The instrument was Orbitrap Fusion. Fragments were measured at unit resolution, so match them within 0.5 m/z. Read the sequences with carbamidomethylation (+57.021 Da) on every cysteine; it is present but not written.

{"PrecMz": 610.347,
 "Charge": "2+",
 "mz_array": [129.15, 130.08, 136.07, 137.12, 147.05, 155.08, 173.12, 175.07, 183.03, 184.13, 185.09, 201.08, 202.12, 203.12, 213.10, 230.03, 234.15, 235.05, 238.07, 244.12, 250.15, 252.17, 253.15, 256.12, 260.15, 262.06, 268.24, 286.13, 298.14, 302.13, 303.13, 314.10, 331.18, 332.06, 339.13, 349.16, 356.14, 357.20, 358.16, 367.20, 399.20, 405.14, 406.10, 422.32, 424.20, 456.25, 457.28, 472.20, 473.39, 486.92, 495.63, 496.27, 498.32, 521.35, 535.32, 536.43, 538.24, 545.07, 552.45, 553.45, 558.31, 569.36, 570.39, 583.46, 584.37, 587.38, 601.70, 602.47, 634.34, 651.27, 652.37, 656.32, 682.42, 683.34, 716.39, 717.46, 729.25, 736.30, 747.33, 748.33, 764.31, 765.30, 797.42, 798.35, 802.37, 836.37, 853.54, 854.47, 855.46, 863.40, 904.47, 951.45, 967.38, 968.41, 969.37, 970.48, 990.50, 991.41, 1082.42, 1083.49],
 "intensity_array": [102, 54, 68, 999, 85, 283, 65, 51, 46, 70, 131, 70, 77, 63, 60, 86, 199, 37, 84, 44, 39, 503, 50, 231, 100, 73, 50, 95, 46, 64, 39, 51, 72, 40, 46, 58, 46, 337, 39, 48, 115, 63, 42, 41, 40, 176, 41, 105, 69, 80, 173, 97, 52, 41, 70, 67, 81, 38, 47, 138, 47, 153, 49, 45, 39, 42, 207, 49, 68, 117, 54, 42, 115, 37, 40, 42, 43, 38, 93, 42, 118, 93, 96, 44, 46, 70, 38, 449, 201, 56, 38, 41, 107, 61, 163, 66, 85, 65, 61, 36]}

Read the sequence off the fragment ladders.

The neutral mass of the precursor (m/z 610.347, 2+) is 1218.679 Da.

y series (read from the C-terminus; start 19.018, water plus a proton):
y(n) 155.08: +136.06 = a stretch that the mass alone does not identify
y(n) 256.12: +101.04 = T
y(n) 357.20: +101.08 = T
y(n) 456.25: +99.05 = V
y(n) 569.36: +113.11 = L/I
y(n) 682.42: +113.06 = L/I
y(n) 797.42: +115.00 = D
y(n) 854.47: +57.05 = G
y(n) 990.50: +136.03 = a stretch that the mass alone does not identify
MH+ exceeds the last y ion by 229.19, corresponding to possibly D + N, or K/Q + T (order not shown)

b-ion series, N-terminus onward, starting at 1.007 (a proton):
b2 230.03: +229.02 = possibly D + N, or K/Q + T (order not shown)
b(n) 538.24: +308.21 = a stretch that the mass alone does not identify
b(n) 651.27: +113.03 = L/I
b(n) 764.31: +113.04 = L/I
b(n) 863.40: +99.09 = V
Step from the last b ion to MH+ less water: 338.28 = a stretch that the mass alone does not identify

Combined: (229.02 Da)(136.03 Da)GDLLVTT(136.06 Da). These steps give only the mass of each gap. Mass does not tell L from I, so L stands for either.

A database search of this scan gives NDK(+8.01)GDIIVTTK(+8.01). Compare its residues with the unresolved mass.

229.02 Da is ND, whose residues add up to 229.070.
136.03 Da is K(+8.01), whose residues add up to 136.109.
136.06 Da is K(+8.01), whose residues add up to 136.109.
The whole peptide comes to 1218.679 Da, against 1218.679 measured.

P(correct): 99%
Fragment annotation: y1-H2O (137.12) | y8 (854.47) | y3 (357.20) | y1 (155.08) | y2 (256.12) | y8 M+1 (855.46) | y4 (456.25) | y5 (569.36) | y10²⁺ (553.45) | b7 (764.31) | b6 (651.27) | y7²⁺ (399.20) | y6 (682.42) | y9²⁺ (496.27) | y7 (797.42) | b7-NH3 (747.33) | b2 (230.03) | y9 (990.50) | y2-H2O (238.07) | b5 (538.24) | a2 (202.12) | b6-NH3 (634.34) | y9 M+1 (991.41) | b4-H2O (405.14) | b2-NH3 (213.10) | b3-NH3 (349.16) | b8 (863.40) | b6 M+1 (652.37) | y5 M+1 (570.39) | y3-H2O (339.13) | y7 M+1 (798.35) | b7-NH3 M+1 (748.33) | y4 M+1 (457.28) | y3 M+1 (358.16) | y6 M+1 (683.34)